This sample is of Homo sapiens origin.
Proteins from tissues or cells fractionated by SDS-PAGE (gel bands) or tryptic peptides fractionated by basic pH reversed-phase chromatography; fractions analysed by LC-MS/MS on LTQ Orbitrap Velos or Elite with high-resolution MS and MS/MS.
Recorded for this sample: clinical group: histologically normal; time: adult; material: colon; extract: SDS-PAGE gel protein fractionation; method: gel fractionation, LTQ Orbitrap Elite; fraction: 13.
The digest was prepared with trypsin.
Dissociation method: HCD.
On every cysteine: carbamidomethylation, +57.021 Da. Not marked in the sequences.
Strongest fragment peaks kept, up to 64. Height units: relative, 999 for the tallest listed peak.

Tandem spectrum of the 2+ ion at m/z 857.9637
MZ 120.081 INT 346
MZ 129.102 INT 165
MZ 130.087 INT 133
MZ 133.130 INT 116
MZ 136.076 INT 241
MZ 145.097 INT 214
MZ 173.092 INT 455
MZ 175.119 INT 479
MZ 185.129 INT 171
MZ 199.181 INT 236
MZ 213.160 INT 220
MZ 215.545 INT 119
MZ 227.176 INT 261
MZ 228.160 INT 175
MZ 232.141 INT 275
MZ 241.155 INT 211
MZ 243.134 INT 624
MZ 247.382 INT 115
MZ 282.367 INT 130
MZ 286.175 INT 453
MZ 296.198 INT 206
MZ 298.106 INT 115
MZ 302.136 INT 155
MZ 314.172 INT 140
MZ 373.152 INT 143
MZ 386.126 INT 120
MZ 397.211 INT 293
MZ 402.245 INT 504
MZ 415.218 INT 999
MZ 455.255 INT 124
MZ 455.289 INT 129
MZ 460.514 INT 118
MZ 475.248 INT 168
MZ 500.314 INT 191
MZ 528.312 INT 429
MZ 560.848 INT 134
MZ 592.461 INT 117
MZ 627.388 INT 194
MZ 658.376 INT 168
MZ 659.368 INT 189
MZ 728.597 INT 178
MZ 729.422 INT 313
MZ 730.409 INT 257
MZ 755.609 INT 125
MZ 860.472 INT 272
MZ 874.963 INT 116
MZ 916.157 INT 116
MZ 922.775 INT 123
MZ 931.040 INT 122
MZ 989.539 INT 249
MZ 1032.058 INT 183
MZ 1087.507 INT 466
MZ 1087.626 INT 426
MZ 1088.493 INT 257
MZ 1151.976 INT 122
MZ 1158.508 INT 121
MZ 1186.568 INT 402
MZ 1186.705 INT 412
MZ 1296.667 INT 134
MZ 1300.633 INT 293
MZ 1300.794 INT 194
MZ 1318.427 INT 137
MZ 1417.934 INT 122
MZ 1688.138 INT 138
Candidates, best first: {"TAIEIVVQMAAAN[Deamidated]GIGR": "85%", "TAIEIVVQ[Deamidated]MAAANGIGR": "5%"}
Mods: deamidation on N13; Formula: C73H127N21O24S; Monoisotopic mass: 1713.9084 Da; Bond coverage: 6 of 16; Protein match: Phosphoglucomutase-like protein 5 (PGM5, Q15124); Stretches of unproven order: T1-A2, I5-N13, G14-I15
Annotation (top candidate): 415.218 -> b4, 402.245 -> y4, 175.119 -> y1, 173.092 -> b2, 286.175 -> b3, 397.211 -> b4-18, 232.141 -> y2, 145.097 -> a2, 314.172 -> AIE internal, 455.289 -> IEIV internal